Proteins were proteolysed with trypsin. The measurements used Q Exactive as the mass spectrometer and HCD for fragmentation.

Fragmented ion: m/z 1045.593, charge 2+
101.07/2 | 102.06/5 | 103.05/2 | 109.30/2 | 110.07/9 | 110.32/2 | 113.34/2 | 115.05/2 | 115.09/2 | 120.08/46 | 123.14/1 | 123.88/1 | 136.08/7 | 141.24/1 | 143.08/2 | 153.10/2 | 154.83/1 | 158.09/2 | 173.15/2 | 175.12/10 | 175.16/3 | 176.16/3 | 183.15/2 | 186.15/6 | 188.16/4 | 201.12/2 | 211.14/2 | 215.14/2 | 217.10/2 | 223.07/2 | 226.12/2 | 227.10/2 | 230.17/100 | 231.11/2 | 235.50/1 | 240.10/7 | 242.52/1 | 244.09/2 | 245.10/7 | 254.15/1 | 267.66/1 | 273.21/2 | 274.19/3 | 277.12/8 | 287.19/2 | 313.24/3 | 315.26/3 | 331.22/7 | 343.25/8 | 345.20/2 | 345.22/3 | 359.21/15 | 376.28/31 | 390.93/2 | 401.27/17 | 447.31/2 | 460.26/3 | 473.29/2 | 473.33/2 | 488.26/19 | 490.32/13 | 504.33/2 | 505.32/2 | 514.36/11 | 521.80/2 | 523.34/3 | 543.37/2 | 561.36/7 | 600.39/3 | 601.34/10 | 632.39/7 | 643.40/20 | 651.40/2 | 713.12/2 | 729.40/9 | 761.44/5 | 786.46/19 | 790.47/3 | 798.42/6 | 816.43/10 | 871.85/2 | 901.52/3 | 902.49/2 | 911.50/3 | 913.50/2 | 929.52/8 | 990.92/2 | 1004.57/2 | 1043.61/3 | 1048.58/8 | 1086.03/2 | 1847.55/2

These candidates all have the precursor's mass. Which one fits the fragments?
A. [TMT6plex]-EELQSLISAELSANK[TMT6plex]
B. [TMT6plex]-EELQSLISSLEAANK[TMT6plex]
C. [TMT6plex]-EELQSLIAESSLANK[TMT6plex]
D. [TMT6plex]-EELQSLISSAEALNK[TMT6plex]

B, peptide [TMT6plex]-EELQSLISSLEAANK[TMT6plex]. Matched b and y ion counts: 10 for A, 12 for B, 10 for C and 9 for D.

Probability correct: 99%
Interpreted peaks:
376.28 → y1 +K[TMT6plex]
490.32 → y2 +N
561.36 → y3 +A
632.39 → y4 +A
761.44 → y5 +E
1048.58 → y8 +SSL
359.21 → b1 +[TMT6plex]-E
488.26 → b2 +E
601.34 → b3 +L
729.40 → b4 +Q
816.43 → b5 +S
929.52 → b6 +L
473.29 → y2-NH3
798.42 → b5-H2O
911.50 → b6-H2O
331.22 → a1
460.26 → a2
901.52 → a6
101.07 → Q immonium
102.06 → E immonium
230.17 → intact tag